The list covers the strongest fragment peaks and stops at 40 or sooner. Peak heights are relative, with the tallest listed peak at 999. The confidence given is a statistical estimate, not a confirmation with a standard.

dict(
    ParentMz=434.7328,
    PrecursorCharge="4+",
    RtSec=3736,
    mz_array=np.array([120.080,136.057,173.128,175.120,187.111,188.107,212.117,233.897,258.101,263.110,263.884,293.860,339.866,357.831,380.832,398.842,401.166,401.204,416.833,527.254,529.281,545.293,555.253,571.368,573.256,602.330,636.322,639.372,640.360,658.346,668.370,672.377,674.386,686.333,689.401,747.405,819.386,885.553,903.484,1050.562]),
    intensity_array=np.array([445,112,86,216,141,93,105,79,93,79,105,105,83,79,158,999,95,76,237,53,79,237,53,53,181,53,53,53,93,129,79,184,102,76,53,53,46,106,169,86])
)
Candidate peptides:
* EDRTALFDVASSLRR (confidence 90%)
Modified residues: none | Monoisotopic mass: 1734.9013 Da | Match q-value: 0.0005 | Measured neutral mass: 1734.902 Da
Fragment matches:
120.080,imm F
175.120,y_1
555.253,b_5-18
573.256,b_5
658.346,a_6
668.370,y_12^2
672.377,y_6-17
686.333,b_6
689.401,y_6
903.484,y_8
1050.562,y_9

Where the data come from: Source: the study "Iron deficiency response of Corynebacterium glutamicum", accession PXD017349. The sample was prepared from Corynebacterium glutamicum ATCC 13032. Sample details: strain: ATCC 13032; genotype: wild type; material: cells; medium: glucose minimal medium; time: late exponential phase; treatment: regular iron; dose: 36 µM iron. The digest was prepared with trypsin. Instrument = TripleTOF 6600.